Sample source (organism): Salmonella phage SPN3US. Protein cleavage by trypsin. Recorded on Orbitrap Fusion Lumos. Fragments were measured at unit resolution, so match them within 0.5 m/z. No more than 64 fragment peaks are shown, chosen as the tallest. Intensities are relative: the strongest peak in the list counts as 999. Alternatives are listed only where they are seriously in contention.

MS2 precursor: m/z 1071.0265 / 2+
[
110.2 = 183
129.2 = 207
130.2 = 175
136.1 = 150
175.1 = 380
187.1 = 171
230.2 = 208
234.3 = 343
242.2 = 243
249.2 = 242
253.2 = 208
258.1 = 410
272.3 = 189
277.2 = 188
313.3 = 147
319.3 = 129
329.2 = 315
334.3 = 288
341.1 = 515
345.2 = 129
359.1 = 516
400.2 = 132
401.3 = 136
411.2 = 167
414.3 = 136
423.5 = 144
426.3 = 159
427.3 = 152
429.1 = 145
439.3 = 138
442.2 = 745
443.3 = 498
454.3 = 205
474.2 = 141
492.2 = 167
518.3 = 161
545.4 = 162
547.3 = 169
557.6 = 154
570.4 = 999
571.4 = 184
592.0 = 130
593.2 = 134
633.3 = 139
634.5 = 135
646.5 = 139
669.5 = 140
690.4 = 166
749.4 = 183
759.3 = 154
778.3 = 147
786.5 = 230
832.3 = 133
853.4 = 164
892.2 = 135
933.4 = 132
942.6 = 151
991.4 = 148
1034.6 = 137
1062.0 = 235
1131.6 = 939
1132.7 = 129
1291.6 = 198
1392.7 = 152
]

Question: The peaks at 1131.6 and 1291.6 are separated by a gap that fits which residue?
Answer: Measured gap 160.0 versus residue mass 160.0: a match to cysteine (C) with carbamidomethylation.

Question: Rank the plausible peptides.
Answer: AWTLNYTC(cam)PTFTDKPGIR (almost certain, 99%)

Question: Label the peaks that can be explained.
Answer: 570.4 -> y5+; 1131.6 -> y10+; 442.2 -> y4+; 359.1 -> b3+; 341.1 -> b3-H2O+; 258.1 -> b2+; 175.1 -> y1+; 1062.0 -> precursor-H2O++; 786.5 -> y7+; 230.2 -> a2+; 454.3 -> b4-H2O+; 1291.6 -> y11+; 571.4 -> y5+ iso1; 749.4 -> b6+; 1392.7 -> y12+; 942.6 -> y16++; 136.1 -> immonium Y; 646.5 -> y11++; 1034.6 -> y9+; 892.2 -> y15++; 1132.7 -> y10+ iso1; 345.2 -> y3+

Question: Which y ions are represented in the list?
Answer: y1, y3, y4, y5, y7, y9, y10, y11, y12, y15 and y16.

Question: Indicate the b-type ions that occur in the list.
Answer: b2, b3 and b6.